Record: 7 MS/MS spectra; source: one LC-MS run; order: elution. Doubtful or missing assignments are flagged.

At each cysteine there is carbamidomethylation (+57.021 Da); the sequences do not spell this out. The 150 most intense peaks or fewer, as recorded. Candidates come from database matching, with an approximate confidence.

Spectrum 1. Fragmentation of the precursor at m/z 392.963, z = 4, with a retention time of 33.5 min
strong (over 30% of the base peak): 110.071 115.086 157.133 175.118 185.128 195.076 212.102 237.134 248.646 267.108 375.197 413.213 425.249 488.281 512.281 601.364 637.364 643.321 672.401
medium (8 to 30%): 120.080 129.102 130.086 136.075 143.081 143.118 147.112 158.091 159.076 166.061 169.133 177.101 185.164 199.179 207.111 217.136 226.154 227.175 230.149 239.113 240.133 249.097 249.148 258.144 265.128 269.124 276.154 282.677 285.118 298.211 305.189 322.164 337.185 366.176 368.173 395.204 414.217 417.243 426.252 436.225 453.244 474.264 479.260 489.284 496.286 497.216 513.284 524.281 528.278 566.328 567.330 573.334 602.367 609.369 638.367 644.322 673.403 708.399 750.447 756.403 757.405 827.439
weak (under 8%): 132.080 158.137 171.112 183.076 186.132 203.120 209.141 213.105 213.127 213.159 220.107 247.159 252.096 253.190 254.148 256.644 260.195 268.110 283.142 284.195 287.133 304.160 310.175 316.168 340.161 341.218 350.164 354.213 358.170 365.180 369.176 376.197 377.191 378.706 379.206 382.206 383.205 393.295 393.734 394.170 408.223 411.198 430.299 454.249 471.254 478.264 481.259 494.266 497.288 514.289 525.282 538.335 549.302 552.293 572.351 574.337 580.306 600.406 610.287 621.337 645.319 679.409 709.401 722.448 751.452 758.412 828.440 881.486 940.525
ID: unassigned

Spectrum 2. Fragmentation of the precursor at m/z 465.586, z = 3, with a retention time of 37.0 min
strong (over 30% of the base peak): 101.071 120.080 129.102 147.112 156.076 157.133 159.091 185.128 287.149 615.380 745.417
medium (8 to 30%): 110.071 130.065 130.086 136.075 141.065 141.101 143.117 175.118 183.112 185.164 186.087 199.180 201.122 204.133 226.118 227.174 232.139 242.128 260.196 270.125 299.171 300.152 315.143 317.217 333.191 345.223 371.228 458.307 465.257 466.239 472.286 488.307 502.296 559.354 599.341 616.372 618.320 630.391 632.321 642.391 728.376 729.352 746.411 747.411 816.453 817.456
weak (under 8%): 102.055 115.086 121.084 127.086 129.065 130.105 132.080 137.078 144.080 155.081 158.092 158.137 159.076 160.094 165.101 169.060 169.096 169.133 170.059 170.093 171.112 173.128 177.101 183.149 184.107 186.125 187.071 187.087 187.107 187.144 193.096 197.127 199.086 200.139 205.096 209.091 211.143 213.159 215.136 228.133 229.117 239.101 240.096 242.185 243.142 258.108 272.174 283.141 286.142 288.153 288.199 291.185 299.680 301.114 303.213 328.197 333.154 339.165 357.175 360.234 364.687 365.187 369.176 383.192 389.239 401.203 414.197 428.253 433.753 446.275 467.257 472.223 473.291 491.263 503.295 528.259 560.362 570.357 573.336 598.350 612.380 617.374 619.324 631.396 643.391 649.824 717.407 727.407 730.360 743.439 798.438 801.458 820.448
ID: NKFGQGFQVELK, 0.95
Share of listed intensity explained: 31%; Organism: Phaeodactylum tricornutum
Peak labels: immonium Q = 101.07, immonium E = 102.06, immonium F = 120.08, immonium F isotope = 121.08, y1-H2O = 129.10, y1-NH3 = 130.09, y1-H2O isotope = 130.11, y1 = 147.11, b2-NH3 = 226.12, y2-H2O = 242.19, b2 = 243.14, y2 = 260.20, y5-H2O(2+) = 299.68, int(FGQ) = 333.15, int(KFG) = 333.19, int(QVE-H2O) = 339.17, int(QVE) = 357.18, y3-H2O = 371.23, y3 = 389.24, y4 = 488.31, y5-H2O = 598.35, y5-NH3 = 599.34, y5 = 616.37, y5 isotope = 617.37, b6 = 632.32, y6-H2O = 745.42, y6-NH3 = 746.41, y6-NH3 isotope = 747.41, y7 = 820.45

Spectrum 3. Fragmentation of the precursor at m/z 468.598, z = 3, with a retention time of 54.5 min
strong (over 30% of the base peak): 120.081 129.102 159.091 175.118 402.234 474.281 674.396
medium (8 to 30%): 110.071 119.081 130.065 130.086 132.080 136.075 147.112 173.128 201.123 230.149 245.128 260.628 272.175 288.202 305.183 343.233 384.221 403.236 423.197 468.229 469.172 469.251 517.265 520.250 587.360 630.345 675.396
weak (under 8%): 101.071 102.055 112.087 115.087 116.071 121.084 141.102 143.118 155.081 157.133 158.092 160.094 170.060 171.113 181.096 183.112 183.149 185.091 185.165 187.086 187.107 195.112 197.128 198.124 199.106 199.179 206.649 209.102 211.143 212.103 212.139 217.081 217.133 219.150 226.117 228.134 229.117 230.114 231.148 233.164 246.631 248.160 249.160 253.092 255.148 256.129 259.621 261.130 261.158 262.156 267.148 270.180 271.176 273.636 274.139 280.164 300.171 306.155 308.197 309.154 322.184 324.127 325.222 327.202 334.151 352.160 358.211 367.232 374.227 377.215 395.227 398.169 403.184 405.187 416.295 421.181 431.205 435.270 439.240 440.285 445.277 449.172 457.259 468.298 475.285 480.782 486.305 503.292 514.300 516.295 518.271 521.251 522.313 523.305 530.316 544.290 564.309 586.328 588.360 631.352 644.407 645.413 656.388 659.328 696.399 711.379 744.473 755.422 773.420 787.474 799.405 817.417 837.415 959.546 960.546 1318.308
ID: none found

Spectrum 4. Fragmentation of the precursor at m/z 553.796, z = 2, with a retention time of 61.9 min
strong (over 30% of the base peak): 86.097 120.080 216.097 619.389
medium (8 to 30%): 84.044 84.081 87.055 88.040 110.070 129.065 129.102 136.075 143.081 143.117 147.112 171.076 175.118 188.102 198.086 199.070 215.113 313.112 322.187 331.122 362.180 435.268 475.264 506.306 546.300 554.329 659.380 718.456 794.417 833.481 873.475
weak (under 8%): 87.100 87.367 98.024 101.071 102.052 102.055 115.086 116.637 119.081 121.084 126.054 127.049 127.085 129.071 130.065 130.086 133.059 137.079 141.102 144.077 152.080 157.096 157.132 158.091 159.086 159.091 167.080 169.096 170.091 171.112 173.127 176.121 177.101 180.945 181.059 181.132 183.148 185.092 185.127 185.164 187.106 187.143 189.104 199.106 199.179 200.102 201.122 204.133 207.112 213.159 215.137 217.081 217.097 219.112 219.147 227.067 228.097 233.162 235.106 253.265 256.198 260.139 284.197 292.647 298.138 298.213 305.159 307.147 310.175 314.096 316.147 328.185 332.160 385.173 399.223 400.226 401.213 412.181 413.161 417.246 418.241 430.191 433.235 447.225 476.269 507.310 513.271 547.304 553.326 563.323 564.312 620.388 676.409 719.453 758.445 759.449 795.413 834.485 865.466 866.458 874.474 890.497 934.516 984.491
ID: none found

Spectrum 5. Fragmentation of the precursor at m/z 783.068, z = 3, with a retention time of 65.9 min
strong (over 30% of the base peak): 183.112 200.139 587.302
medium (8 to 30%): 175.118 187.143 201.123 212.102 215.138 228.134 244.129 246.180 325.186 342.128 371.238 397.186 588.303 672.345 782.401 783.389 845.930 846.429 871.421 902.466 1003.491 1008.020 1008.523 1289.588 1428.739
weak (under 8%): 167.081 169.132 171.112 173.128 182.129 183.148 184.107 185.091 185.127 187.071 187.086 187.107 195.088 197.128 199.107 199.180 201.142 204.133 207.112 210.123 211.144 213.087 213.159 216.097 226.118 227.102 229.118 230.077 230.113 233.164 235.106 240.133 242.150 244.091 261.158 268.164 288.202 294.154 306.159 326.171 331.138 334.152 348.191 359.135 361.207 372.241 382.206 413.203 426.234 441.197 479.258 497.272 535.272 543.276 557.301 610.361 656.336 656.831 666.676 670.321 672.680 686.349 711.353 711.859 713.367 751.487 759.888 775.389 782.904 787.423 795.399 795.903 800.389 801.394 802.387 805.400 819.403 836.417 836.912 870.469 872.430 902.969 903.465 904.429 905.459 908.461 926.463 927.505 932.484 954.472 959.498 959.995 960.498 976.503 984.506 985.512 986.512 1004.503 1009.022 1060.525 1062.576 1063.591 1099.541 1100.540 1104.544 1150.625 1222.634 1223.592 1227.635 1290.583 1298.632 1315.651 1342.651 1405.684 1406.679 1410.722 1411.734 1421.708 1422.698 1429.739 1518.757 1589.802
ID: not identified

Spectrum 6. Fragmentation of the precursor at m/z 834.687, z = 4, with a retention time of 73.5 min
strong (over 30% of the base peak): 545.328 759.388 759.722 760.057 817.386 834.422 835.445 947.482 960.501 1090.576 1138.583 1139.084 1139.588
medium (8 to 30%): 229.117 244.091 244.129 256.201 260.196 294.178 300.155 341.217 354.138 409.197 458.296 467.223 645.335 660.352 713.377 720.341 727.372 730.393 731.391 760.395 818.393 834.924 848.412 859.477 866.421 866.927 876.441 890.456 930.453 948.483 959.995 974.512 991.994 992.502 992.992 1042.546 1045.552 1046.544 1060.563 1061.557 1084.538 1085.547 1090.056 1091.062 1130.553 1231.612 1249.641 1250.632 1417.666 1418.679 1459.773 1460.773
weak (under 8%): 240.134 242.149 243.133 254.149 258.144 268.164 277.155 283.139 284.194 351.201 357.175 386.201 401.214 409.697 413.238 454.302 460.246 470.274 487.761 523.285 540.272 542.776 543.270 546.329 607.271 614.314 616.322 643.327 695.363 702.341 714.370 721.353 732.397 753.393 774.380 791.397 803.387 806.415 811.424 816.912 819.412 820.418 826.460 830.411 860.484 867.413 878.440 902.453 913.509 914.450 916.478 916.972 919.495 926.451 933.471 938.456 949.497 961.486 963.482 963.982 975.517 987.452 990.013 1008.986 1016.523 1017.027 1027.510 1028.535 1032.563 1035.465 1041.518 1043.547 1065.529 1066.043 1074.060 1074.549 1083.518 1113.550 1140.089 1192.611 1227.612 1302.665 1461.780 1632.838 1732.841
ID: no reliable match

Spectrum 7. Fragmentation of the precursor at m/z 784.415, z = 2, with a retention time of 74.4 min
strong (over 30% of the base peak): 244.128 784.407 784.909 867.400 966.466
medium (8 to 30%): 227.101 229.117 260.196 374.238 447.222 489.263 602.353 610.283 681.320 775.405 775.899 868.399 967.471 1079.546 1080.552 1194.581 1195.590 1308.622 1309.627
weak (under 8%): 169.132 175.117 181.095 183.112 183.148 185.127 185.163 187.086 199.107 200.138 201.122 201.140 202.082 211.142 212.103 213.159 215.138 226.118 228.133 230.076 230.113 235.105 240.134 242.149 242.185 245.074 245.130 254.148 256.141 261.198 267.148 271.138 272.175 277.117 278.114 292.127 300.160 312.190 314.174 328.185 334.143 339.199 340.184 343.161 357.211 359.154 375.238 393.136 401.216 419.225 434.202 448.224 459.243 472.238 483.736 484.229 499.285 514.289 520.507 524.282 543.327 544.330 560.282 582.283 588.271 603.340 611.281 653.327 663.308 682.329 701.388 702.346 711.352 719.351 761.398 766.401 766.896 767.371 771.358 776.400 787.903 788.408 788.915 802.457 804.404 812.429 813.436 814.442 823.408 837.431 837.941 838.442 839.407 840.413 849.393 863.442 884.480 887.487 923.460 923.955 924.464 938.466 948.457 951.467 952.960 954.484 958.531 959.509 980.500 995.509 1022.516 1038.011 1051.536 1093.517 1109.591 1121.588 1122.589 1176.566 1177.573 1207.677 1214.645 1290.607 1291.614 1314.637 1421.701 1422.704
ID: unknown

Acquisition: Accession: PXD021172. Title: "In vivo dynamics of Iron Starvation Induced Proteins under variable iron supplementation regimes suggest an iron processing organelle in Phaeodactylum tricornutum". Taxon: Phaeodactylum tricornutum. Peptides were produced with trypsin as the protease. Spectra from Q Exactive Plus.